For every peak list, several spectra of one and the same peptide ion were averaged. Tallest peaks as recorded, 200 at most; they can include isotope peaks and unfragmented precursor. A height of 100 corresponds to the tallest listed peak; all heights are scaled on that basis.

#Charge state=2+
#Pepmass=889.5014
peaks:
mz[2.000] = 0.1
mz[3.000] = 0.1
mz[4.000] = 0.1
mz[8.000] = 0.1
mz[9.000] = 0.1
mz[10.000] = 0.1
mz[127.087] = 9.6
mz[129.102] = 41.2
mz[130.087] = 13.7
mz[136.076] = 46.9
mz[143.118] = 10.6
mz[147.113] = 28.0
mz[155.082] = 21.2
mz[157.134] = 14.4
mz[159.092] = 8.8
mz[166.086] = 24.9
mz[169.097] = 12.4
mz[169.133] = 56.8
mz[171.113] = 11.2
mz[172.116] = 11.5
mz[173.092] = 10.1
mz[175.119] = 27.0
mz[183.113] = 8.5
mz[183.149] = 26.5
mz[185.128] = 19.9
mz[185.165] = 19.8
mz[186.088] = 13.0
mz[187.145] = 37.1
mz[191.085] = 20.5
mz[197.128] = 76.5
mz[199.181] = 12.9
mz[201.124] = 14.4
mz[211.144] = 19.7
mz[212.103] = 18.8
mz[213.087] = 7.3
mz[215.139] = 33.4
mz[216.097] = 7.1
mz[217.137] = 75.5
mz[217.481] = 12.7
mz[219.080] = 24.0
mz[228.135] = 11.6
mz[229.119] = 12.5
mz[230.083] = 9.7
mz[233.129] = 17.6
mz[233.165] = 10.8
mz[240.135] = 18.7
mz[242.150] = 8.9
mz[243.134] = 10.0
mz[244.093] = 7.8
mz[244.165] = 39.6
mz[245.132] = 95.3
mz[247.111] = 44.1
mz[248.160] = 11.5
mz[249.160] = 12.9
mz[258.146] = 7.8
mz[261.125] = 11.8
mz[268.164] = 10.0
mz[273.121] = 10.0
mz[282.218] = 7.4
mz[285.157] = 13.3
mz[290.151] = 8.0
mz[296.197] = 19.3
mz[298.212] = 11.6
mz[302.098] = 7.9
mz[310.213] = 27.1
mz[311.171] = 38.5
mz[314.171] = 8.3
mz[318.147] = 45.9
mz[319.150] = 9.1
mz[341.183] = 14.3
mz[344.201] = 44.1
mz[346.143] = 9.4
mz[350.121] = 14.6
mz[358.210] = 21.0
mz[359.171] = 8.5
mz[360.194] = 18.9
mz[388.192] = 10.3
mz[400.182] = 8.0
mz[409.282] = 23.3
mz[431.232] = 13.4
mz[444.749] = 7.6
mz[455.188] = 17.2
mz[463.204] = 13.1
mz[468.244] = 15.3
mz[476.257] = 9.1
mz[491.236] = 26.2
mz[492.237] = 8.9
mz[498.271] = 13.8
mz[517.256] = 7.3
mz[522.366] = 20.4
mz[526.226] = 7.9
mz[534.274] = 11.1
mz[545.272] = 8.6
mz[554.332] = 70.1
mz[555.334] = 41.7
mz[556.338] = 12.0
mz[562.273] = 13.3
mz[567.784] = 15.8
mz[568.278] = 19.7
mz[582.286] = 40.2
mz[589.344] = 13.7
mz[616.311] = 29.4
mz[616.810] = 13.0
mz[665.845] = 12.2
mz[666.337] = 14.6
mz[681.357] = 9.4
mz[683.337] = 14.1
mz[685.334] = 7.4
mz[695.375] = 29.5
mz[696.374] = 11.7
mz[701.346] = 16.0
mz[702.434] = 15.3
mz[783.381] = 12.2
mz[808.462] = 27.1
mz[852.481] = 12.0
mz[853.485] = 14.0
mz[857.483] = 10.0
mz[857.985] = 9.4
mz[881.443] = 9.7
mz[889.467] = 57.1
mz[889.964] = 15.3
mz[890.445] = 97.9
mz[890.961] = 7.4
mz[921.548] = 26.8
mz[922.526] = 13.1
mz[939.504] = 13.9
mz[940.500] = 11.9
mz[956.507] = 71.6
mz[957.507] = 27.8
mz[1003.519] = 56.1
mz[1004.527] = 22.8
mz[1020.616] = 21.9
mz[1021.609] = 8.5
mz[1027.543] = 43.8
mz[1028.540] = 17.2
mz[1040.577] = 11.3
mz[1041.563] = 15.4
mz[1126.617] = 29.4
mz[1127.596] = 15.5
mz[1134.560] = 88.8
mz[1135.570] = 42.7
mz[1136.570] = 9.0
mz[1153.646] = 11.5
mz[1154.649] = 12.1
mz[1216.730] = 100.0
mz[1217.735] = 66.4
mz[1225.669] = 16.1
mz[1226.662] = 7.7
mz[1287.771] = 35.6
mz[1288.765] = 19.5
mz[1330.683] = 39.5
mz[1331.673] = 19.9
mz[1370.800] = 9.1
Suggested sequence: MLVM(+15.99)APVVLLINGYTK
Confidence: 0.98
Source protein: Magnesium-transporting ATPase, P-type 1 (mgtA, P0ABB8); Stretches of unproven order: M1-L2, P6-V7, G13-Y14
Annotated peaks: 129.10 y(1)-18; 130.09 y(1)-17; 136.08 imm(Y); 147.11 y(1); 217.14 a(2); 245.13 b(2); 248.16 y(2); 268.16 int(APV); 285.16 int(ING); 296.20 int(PVV); 318.15 int(VM(+15.99)A); 319.15 int(VM(+15.99)A) iso1; 344.20 b(3); 360.19 int(LVM(+15.99)); 409.28 int(PVVL); 431.23 int(LVM(+15.99)A); 468.24 y(4); 491.24 b(4); 492.24 b(4) iso1; 498.27 b(5)-64; 522.37 int(PVVLL); 534.27 a(5); 562.27 b(5); 582.29 y(5); 695.38 y(6); 696.37 y(6) iso1; 808.46 y(7); 921.55 y(8); 1020.62 y(9); 1021.61 y(9) iso1; 1216.73 y(11); 1217.74 y(11) iso1; 1287.77 y(12); 1288.77 y(12) iso1; 1370.80 y(13)-64

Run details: Origin (species): Escherichia coli. Fragmentation method: HCD.